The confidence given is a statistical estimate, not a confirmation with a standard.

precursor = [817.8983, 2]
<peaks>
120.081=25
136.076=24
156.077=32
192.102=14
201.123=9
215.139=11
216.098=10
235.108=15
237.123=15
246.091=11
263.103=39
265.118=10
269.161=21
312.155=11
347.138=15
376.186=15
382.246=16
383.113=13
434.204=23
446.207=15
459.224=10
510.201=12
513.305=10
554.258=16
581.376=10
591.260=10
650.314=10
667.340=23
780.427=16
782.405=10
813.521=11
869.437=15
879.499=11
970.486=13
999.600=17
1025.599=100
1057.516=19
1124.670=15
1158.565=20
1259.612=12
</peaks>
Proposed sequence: FDLTTSTSGDEVILH - very strong, 99%
Modified residues: none
Chemical formula: C71H111N17O27
Calculated mass: 1633.7835 Da
Backbone bonds with an ion: 10 of 14
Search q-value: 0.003
Residues whose order the peaks leave open: F1-D2, G9-V12
Assignments:
imm. F: 120.081
y1: 156.077
a2: 235.108
b2: 263.103
y2: 269.161
b3: 376.186
y3: 382.246
b4-H2O: 459.224
y7: 782.405
y8: 869.437
y9: 970.486
y10: 1057.516
y11: 1158.565
y12: 1259.612

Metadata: Sample conditions: organism: Arabidopsis thaliana; strain: Columbia; material: leaf apoplastic fluid; genotype: wild type; extract: Lys-C/trypsin digest. Proteins were proteolysed with trypsin. Spectra were acquired by HCD fragmentation; the instrument was Q Exactive.